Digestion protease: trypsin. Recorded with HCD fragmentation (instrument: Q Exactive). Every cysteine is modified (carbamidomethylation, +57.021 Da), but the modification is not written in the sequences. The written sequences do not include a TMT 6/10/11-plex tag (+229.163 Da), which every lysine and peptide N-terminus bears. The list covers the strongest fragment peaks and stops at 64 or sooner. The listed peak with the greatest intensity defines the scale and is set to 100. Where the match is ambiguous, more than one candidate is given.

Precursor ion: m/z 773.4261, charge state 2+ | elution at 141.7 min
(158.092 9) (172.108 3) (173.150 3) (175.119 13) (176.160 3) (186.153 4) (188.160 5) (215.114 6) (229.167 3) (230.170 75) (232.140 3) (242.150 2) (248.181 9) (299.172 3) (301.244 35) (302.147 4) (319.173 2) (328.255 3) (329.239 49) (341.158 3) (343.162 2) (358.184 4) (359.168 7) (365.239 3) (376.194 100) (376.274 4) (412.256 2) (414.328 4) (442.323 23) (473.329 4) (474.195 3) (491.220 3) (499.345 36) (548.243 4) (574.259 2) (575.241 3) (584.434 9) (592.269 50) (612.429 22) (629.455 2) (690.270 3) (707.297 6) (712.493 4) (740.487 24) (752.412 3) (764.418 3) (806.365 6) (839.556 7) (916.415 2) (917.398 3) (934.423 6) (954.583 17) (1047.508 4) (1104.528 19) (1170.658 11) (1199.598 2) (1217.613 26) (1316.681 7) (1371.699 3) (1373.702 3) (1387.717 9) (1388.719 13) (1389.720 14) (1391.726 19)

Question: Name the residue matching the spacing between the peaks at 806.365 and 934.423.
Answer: The distance between the peaks is 128.058, which fits the residue mass of glutamine (Q), 128.059.

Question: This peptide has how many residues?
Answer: Residue count: 13.

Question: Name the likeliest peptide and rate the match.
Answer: VLGIQVDTDGSGR, probability 99%

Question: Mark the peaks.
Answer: y(1)-NH3 (158.09), y(1) (175.12), y(2)-NH3 (215.11), whole tag (230.17), y(2) (232.14), int IQ (242.15), int GIQ (299.17), a(1) (301.24), y(3)-NH3 (302.15), y(3) (319.17), b(1) (329.24), int QVD (343.16), y(4)-H2O (358.18), y(4)-NH3 (359.17), y(4) (376.19), int LGIQ (412.26), a(2) (414.33), b(2) (442.32), y(5)-NH3 (474.20), y(5) (491.22), b(3) (499.35), y(6)-H2O (574.26), y(6)-NH3 (575.24), a(4) (584.43), y(6) (592.27), b(4) (612.43), y(7)-NH3 (690.27), y(7) (707.30), a(5) (712.49), b(5) (740.49), parent-H2O²⁺ (764.42), y(8) (806.37), b(6) (839.56), y(9)-H2O (916.42), y(9)-NH3 (917.40), y(9) (934.42), b(7) (954.58), y(10) (1047.51), y(11) (1104.53), b(9) (1170.66), y(12)-H2O (1199.60), y(12) (1217.61)

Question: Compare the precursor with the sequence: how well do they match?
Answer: The calculated m/z comes out at 773.4253, for an error of +1.0 ppm.

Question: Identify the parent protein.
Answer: DNA replication licensing factor MCM5 (MCM5, P33992), residues 296 to 308.